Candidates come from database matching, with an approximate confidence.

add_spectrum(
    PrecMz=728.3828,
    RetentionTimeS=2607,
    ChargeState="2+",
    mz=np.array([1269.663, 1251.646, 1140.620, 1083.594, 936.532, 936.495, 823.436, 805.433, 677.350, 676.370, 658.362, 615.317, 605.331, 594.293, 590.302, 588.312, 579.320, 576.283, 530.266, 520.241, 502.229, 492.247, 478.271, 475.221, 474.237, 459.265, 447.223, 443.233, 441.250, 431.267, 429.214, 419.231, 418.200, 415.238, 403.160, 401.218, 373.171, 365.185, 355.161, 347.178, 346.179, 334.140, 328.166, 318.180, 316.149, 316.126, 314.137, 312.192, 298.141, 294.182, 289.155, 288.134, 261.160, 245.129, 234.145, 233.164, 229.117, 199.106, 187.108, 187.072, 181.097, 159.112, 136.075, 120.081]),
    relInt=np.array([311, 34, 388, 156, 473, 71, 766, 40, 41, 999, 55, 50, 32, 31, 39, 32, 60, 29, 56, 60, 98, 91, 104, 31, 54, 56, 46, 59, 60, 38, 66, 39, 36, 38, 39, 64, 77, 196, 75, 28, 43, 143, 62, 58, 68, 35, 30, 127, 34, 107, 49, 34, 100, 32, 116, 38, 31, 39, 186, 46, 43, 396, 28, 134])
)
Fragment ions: 234.145 y2 +SK | 365.185 y3 +M | 478.271 y4 +I | 579.320 y5 +T | 676.370 y6 +P | 823.436 y7 +F | 936.532 y8 +L | 1083.594 y9 +F | 1140.620 y10 +G | 1269.663 y11 +E | 187.108 b2 +SV | 316.149 b3 +E | 373.171 b4 +G | 520.241 b5 +F | 347.178 y3-H2O | 658.362 y6-H2O | 805.433 y7-H2O | 1251.646 y11-H2O | 298.141 b3-H2O | 355.161 b4-H2O | 502.229 b5-H2O | 615.317 b6-H2O | 159.112 a2 | 492.247 a5 | 181.097 int(PT-H2O) | 187.072 int(EG) | 199.106 int(PT) | 229.117 int(VE) | 233.164 int(FL-CO) | 245.129 int(FP) | 261.160 int(FL) | 294.182 int(PTI-H2O) | 312.192 int(PTI) | 318.180 int(GFL) | 328.166 int(FPT-H2O) | 334.140 int(EGF) | 346.179 int(FPT) | 443.233 int(PTIM) | 447.223 int(EGFL) | 530.266 int(PTIMS) | 120.081 F immonium
Matches:
- SVEGFLFPTIMSK	99%
Mods: none
Formula: C68H106N14O19S
Calculated mass: 1454.7479 Da
Error: +2.1 ppm
Intensity explained: 86%
Cleavages seen: 10 of 12
Observed mass: 1454.751 Da

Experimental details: Material from Schistosoma haematobium was analysed. Sample details: strain: Egyptian strain. The peptides result from digestion with trypsin. Mass spectrometer: TripleTOF 5600.